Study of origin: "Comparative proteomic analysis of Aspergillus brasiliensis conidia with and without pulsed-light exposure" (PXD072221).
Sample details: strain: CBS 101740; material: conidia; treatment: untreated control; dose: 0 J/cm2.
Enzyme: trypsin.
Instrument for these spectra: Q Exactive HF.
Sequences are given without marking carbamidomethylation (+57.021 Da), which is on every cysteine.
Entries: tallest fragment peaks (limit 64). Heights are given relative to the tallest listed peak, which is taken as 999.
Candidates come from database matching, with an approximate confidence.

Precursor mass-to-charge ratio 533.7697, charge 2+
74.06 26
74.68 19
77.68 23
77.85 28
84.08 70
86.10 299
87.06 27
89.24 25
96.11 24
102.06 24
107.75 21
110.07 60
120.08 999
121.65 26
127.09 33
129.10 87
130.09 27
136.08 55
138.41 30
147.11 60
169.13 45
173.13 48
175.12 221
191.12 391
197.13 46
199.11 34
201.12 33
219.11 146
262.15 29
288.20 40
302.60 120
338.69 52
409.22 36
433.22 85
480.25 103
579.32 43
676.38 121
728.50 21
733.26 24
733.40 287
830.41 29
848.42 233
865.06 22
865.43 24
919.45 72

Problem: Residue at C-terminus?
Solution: R, arginine.

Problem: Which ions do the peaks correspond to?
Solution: Imm-F 120.08, a2 191.12, y7 733.40, y8 848.42, y1 175.12, b2 219.11, y6 676.38, y4 480.25, y9 919.45, y6²⁺ 338.69, internal-PV 197.13, internal-PV-CO 169.13, y5 579.32, y3 409.22, y8-H2O 830.41

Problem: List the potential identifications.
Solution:
- FADGPVASFR 99%

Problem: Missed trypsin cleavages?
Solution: None present.

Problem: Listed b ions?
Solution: b2.